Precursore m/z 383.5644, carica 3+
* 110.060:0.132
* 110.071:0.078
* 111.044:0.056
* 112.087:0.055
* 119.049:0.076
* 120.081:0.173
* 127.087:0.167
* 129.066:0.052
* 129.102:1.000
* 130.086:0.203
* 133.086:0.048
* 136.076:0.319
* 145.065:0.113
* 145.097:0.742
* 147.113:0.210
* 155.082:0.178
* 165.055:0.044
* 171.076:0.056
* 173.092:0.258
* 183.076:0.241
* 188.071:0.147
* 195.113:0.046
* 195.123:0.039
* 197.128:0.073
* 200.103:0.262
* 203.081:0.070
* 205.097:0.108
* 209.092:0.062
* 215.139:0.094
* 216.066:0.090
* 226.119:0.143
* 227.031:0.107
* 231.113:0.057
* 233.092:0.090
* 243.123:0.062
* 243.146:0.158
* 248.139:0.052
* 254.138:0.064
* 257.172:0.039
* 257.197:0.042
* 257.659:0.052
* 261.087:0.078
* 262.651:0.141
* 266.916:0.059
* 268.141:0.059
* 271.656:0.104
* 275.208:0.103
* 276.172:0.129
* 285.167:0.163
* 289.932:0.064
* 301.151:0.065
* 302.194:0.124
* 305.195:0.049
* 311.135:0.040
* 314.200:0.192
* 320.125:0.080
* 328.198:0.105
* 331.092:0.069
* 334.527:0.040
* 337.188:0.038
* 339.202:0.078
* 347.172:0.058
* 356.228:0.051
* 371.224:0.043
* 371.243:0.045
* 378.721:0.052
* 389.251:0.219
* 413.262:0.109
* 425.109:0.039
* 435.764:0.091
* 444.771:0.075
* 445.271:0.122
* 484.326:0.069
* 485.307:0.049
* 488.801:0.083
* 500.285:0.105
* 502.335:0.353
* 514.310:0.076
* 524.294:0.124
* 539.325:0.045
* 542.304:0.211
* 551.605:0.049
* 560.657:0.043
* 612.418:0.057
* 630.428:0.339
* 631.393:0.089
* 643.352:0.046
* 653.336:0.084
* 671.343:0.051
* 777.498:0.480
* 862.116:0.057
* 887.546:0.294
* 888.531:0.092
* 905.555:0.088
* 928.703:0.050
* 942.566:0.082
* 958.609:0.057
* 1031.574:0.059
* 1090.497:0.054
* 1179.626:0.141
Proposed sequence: ATAQFKINKK [99%]
PTMs: none
Formula: C52H89N15O14
Mass error: +0.0 ppm
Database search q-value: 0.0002
Source protein: Kinetochore protein Nuf2 (NUF2, Q9BZD4)
Protein positions: 353-362
Order not fixed by the main ion series: none
Annotated peaks:
- Imm-F, 120.081
- y1-H2O, 129.102
- y1-NH3, 130.086
- a2, 145.097
- y1, 147.113
- b2-H2O, 155.082
- b2, 173.092
- b3-H2O, 226.119
- y2-H2O, 257.197
- y2, 275.208
- internal TAQ, 301.151
- internal AQF, 347.172
- internal KIN, 356.228
- y3-H2O, 371.243
- y3, 389.251
- y7-NH3(2+), 444.771
- y4-H2O, 484.326
- y4-NH3, 485.307
- y8(2+), 488.801
- y4, 502.335
- y9(2+), 539.325
- y5, 630.428
- y6, 777.498
- y7-NH3, 888.531
- y7, 905.555

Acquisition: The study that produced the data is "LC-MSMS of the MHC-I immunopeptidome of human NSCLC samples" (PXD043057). The origin of the sample is Homo sapiens. Digestion protocol: none (no protease). Instrument for these spectra: orbitrap.